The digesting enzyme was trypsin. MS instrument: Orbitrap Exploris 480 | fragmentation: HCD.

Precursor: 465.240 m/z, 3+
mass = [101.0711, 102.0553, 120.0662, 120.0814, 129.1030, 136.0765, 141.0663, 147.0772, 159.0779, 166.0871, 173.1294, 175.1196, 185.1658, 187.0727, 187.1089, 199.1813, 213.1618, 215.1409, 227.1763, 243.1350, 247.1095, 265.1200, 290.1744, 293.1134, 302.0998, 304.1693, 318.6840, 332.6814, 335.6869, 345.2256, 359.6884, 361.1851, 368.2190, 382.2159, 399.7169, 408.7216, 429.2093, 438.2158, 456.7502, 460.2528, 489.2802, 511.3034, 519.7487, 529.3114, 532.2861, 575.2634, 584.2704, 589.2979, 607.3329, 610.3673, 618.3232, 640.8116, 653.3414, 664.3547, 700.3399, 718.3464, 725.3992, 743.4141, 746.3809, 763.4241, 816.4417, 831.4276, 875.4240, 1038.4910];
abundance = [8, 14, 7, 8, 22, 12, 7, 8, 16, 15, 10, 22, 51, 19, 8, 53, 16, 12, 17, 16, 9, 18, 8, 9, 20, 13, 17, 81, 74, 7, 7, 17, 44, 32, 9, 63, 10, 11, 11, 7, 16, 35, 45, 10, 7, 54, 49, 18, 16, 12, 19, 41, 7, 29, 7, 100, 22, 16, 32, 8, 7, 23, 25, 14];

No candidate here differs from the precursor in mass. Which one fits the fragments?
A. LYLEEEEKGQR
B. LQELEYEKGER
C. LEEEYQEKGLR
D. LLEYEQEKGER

(D)
Matching b and y ions: 5 for A, 5 for B, 4 for C and 12 for D.

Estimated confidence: 0.99
Labelled peaks: Imm-Q at 101.0711, Imm-E at 102.0553, Imm-Y at 136.0765, y1 at 175.1196, a2 at 199.1813, b2 at 227.1763, y3 at 361.1851, y7-H2O++ at 429.2093, y7++ at 438.2158, y4 at 489.2802, y8++ at 519.7487, y9-H2O++ at 575.2634, y9++ at 584.2704, y5 at 618.3232, y10++ at 640.8116, y6 at 746.3809, y7 at 875.4240, y8 at 1038.4910